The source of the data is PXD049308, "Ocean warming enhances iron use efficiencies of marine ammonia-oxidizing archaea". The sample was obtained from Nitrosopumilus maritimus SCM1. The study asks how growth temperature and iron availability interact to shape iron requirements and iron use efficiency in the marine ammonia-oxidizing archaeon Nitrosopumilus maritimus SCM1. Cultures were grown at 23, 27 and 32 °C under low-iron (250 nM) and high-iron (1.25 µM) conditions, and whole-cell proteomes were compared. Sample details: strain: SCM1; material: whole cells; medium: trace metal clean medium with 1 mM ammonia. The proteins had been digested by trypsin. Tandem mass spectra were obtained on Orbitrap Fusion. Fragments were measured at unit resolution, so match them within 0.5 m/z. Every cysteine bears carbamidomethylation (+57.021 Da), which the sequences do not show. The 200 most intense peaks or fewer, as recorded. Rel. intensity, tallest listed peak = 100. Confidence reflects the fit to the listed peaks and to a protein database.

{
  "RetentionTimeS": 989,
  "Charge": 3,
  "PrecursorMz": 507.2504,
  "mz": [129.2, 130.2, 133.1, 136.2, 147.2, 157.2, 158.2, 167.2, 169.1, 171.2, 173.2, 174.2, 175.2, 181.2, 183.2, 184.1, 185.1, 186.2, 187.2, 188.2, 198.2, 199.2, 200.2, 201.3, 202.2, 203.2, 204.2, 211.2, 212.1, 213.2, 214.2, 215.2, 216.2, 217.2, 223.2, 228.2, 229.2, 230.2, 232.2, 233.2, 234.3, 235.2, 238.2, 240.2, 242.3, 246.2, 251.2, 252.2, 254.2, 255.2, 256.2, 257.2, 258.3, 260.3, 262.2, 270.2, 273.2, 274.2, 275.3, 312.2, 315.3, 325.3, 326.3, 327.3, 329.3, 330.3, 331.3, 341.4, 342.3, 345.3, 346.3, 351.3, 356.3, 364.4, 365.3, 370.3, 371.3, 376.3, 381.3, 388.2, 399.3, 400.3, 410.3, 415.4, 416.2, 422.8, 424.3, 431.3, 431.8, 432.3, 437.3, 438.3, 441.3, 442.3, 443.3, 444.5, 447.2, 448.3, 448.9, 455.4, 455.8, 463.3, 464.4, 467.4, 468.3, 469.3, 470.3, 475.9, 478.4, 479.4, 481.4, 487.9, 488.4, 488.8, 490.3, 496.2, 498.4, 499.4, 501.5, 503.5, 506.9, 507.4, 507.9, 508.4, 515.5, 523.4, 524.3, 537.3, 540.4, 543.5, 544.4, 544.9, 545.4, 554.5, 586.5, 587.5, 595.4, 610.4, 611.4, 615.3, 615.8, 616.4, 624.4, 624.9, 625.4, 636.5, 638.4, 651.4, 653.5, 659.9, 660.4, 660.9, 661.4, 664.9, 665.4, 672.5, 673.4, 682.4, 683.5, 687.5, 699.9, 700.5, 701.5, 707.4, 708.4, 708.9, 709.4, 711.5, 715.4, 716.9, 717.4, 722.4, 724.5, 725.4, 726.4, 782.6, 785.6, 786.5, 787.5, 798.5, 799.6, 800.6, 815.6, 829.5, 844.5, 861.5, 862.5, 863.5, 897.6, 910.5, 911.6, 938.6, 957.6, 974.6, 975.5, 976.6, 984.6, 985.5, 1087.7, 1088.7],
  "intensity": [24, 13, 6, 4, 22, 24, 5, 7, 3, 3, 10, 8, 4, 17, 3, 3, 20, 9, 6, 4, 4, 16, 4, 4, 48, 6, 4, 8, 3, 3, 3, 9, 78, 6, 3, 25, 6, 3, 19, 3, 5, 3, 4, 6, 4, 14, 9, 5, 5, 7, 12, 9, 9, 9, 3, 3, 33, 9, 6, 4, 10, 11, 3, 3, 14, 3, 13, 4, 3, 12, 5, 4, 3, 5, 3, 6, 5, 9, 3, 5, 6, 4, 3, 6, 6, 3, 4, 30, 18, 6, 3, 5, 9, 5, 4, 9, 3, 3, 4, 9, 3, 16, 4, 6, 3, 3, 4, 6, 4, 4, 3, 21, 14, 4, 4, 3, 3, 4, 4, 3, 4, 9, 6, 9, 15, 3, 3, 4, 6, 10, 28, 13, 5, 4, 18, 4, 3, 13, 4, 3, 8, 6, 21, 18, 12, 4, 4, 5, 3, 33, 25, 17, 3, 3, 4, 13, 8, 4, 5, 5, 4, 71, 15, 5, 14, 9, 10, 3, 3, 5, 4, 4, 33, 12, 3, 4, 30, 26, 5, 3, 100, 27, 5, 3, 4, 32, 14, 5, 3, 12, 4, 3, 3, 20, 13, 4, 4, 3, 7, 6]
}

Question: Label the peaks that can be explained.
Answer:
147.2 → y1 +K
376.3 → y3 +TQ
463.3 → y4 +S
232.2 → y4^2
610.4 → y5 +F
724.5 → y6 +N
861.5 → y7 +H
431.3 → y7^2
974.6 → y8 +L
487.9 → y8^2
1087.7 → y9 +I
544.4 → y9^2
624.4 → y10^2 +C
659.9 → y11^2 +A
202.2 → b2 +SN
273.2 → b3 +A
910.5 → b8
129.2 → y1-H2O
258.3 → y2-NH3
185.1 → b2-NH3
256.2 → b3-NH3
464.4 → y4 iso1
611.4 → y5 iso1
725.4 → y6 iso1
862.5 → y7 iso1
911.6 → b8 iso1
975.5 → y8 iso1
1088.7 → y9 iso1

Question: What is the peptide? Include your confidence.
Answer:
- SNACILHNFSTQK: 0.99